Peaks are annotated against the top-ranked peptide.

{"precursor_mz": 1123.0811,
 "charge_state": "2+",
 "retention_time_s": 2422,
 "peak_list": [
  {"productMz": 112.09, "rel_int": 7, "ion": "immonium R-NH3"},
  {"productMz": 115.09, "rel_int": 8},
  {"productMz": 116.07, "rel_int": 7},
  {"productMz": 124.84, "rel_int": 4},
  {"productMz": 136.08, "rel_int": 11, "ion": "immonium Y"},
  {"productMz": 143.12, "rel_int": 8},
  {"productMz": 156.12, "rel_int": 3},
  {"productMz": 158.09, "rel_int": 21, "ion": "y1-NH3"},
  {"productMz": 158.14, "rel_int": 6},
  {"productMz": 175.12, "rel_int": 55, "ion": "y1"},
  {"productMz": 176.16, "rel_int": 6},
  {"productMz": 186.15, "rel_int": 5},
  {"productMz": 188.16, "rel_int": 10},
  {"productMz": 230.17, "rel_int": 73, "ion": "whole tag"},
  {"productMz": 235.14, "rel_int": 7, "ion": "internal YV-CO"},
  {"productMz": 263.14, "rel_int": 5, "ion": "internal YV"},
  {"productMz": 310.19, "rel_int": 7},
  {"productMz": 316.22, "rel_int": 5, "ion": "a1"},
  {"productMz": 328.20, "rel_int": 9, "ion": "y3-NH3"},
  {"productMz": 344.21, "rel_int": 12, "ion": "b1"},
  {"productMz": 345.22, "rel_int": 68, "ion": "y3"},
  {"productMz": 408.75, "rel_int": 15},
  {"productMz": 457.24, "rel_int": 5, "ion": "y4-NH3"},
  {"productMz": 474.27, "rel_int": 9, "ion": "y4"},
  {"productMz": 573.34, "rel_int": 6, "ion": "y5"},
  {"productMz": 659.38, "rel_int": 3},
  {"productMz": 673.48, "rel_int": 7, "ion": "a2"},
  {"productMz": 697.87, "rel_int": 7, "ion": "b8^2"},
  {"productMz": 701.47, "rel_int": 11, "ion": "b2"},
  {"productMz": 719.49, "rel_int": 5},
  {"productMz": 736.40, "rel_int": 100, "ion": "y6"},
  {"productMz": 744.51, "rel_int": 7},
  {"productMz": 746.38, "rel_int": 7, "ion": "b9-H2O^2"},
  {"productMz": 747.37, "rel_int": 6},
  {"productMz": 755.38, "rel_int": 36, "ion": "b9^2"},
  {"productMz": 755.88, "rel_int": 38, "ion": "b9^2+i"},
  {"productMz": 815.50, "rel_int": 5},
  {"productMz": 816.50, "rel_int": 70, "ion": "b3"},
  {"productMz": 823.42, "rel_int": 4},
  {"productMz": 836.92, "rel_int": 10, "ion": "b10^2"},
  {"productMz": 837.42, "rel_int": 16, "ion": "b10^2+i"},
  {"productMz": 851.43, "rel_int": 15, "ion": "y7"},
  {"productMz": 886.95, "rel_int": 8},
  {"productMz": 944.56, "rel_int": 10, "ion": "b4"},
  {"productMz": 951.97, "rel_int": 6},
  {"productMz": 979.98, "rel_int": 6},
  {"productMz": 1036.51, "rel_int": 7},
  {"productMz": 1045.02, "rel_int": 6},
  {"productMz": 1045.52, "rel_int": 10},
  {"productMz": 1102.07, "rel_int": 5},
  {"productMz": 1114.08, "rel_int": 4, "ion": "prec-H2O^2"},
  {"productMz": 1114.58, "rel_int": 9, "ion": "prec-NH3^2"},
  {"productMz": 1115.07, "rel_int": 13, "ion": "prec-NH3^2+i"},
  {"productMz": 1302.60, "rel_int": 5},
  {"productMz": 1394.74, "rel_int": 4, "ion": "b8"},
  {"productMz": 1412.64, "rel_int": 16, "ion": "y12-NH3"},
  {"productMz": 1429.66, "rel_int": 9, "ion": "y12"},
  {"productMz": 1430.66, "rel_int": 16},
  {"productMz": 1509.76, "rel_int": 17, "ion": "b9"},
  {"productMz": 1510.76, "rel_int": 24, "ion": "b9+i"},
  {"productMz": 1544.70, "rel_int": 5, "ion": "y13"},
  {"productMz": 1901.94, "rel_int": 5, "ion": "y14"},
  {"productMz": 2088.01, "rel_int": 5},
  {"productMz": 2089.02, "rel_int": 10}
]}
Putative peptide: [+229.1629]-NK[+229.1629]DQGTYEDYVEGLR
Match confidence: high, 99%
Could also be: none in contention
Modifications: a TMT 6/10/11-plex tag on the N-terminus and a TMT 6/10/11-plex tag on K2; Share of listed intensity explained: 79%; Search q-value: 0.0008

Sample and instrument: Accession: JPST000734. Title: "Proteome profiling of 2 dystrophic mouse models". The sample was taken from Mus musculus. Recorded for this sample: strain: C57BL/6 background; material: tibialis anterior muscle; health: mixed: healthy and Duchenne muscular dystrophy models; time: 16 weeks of age; multiplexed genotypes: wild type, mdx, mdx52 (3 mice each); fraction: IEF fraction 36. For digestion, trypsin was used. MS/MS on Q Exactive, fragmentation by HCD.